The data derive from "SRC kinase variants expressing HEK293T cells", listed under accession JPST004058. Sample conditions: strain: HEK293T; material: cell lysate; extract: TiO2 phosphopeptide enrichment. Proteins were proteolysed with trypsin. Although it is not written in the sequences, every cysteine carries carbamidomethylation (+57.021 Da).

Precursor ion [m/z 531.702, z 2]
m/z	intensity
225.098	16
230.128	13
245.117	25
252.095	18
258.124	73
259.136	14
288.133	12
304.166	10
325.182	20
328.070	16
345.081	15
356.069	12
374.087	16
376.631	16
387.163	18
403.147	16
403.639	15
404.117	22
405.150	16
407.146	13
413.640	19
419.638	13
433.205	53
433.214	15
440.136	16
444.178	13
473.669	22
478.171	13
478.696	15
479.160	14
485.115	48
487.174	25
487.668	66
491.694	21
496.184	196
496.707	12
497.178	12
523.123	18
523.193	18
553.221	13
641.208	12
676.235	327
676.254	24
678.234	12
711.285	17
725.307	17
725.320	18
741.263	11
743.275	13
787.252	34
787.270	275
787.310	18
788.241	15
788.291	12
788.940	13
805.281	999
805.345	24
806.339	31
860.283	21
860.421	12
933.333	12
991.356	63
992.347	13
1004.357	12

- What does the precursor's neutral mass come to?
  1061.389 Da [(m/z − 1.00728) × 2].

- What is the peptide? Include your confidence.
    AWEY[Phospho]EER (almost certain, 99%)

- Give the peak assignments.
  a2 at 230.128, b2 at 258.124, y2 at 304.166, b3 at 387.163, y5++ at 403.147, y3 at 433.205, y6-H2O++ at 487.174, y6-NH3++ at 487.668, y6++ at 496.184, p-NH3++ at 523.193, y4 at 676.235, y5-H2O at 787.270, y5-NH3 at 788.241, y5 at 805.281, y6 at 991.356